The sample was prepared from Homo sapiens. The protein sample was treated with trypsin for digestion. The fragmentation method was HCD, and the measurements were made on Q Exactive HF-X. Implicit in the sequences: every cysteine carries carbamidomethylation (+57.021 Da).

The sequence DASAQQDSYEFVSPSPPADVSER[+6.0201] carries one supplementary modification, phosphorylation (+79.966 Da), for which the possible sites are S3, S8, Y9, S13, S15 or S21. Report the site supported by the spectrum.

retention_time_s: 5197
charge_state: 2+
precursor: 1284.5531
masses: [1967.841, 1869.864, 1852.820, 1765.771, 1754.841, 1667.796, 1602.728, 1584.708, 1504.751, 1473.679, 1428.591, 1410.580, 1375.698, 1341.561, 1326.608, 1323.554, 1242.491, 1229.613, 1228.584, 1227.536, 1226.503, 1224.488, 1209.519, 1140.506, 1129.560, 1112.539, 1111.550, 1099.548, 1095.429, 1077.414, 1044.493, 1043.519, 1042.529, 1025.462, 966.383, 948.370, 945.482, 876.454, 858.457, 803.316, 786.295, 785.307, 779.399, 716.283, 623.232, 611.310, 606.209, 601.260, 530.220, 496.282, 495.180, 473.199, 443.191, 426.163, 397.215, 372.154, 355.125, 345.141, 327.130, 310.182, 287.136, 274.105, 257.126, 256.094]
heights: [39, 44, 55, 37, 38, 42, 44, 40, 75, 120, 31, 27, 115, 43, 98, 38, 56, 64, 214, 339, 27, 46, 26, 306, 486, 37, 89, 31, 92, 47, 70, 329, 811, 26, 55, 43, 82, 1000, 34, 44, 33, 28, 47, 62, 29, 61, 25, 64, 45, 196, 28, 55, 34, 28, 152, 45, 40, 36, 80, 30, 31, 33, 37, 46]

Putting the modification on S15 matches y10 at 1140.506 and b13 at 1428.591; putting it on S13 does not. Ion evidence (y10 at 1140.506, y11 at 1227.536 and y13 at 1473.679) fits S15, not Y9. On the basis of y3 at 397.215, y4 at 496.282 and y8 at 876.454, the site that fits is S15, not S21. The position is S15, as in DASAQQDSYEFVSPS[+79.9663]PPADVSER[+6.0201].

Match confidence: very high
Assigned peaks: b3-H2O = 256.094, internal QQ = 257.126, b3 = 274.105, internal SAQ = 287.136, y2 = 310.182, b4-H2O = 327.130, b4 = 345.141, internal QQD = 372.154, y3 = 397.215, internal AQQD = 443.191, b5 = 473.199, y4 = 496.282, b6 = 601.260, y5 = 611.310, b7 = 716.283, y7 = 779.399, b8-H2O = 785.307, b8-NH3 = 786.295, b8 = 803.316, y8 = 876.454, y9-H3PO4 = 945.482, b9-H2O = 948.370, b9 = 966.383, y10-H3PO4 = 1042.529, b10-H2O = 1077.414, b10 = 1095.429, y11-H3PO4 = 1129.560, y10 = 1140.506, y11-H2O = 1209.519, b11-H2O = 1224.488, y11 = 1227.536, b11 = 1242.491, b12-H2O = 1323.554, y12 = 1326.608, b12 = 1341.561, y13-H3PO4 = 1375.698, b13-H2O = 1410.580, b13 = 1428.591, y13 = 1473.679, y14-H3PO4 = 1504.751, y14-H2O = 1584.708, y14 = 1602.728, y15-H3PO4 = 1667.796, y16-H3PO4 = 1754.841, y15 = 1765.771, y16 = 1852.820, y17-H3PO4 = 1869.864, y17 = 1967.841